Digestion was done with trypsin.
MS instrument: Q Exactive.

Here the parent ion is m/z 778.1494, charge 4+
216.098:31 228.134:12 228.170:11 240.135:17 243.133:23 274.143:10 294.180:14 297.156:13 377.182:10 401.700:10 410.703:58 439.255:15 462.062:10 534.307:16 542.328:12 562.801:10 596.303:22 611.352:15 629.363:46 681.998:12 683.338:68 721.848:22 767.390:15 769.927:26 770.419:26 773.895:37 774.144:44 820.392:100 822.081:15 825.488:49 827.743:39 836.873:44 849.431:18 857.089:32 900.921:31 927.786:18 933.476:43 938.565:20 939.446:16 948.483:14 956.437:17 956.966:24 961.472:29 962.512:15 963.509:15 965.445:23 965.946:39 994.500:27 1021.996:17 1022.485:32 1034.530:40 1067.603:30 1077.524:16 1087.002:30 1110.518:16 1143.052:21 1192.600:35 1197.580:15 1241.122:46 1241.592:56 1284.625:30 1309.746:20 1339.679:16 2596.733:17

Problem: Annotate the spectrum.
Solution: 294.180 y2, 596.303 y5, 683.338 y6, 820.392 y7, 410.703 y7(2+), 933.476 y8, 1034.530 y9, 1197.580 y10, 721.848 y13(2+), 836.873 y15(2+), 900.921 y16(2+), 965.445 y17(2+), 1021.996 y18(2+), 1143.052 y20(2+), 1241.122 y22(2+), 827.743 y22(3+), 1284.625 y23(2+), 961.472 y27(3+), 994.500 y28(3+), 228.170 b2, 542.328 b6, 629.363 b7, 825.488 b9, 938.565 b10, 1067.603 b11, 534.307 b11(2+), 1309.746 b13, 401.700 y7-H2O(2+), 956.437 y17-H2O(2+), 611.352 b7-H2O, 948.483 b19-NH3(2+), 773.895 prec-NH3(4+), 216.098 internal GAS, 228.134 internal VGA, 243.133 internal LE, 439.255 internal PVLE, 774.144 prec-NH3(4+)+i, 965.946 y17(2+)+i

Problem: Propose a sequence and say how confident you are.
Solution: KVGASVSPVLELEKDDSGTYTLHSNSTFK [confident, 99%]

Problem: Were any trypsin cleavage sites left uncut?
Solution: Missed after K1 and K14; count 2.

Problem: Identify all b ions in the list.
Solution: b2, b6, b7, b9, b10, b11 and b13.

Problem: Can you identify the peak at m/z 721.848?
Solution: m/z 721.848, ion y13(2+), the last 13 residues (SGTYTLHSNSTFK), charge 2+.

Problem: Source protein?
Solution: Fatty acid-binding protein, muscle (LOC103523162, Q0PXX4), residues 33 to 61.